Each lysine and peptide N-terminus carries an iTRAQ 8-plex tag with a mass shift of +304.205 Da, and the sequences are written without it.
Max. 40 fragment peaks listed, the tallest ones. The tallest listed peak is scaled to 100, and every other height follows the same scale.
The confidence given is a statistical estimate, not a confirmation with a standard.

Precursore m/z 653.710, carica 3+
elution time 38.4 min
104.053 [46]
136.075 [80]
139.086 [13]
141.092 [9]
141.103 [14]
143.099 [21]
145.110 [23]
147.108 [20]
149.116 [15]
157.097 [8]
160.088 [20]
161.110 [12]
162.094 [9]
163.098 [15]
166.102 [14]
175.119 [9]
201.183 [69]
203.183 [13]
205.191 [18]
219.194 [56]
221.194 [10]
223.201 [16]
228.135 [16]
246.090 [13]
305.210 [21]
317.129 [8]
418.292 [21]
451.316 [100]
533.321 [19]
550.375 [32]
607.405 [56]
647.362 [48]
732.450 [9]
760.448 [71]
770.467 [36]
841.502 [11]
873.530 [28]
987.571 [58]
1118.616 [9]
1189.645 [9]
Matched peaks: 451.316 is y1 +K, 607.405 is y3 +GV, 770.467 is y4 +Y, 841.502 is y5 +A, 418.292 is b1 +L, 533.321 is b2 +D, 647.362 is b3 +N, 760.448 is b4 +L, 873.530 is b5 +L, 987.571 is b6 +N, 1118.616 is b7 +M, 1189.645 is b8 +A, 732.450 is a4, 157.097 is internal GV, 228.135 is internal NL, 246.090 is internal NM, 317.129 is internal NMA, 104.053 is M immonium, 136.075 is Y immonium, 305.210 is intact tag
Call: LDNLLNMAYGVK
Confidence: 0.99
Modified residues: only the fixed ones; Molecular formula: C74[13C]14H147N21[15N]2O24S; Matched intensity: 62%; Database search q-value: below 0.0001; Measured neutral mass: 1958.108 Da

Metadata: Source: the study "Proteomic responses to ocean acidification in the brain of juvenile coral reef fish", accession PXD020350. Biological source: Acanthochromis polyacanthus. Sample details: material: whole brain; time: juvenile, 5 weeks old; extract: protein, tryptic peptides, SCX fractionated; mixed channels: control and elevated CO2 (short-term, long-term, inter-generational) for sensitive and tolerant parental phenotypes. Enzyme: trypsin. Instrument = Q Exactive HF.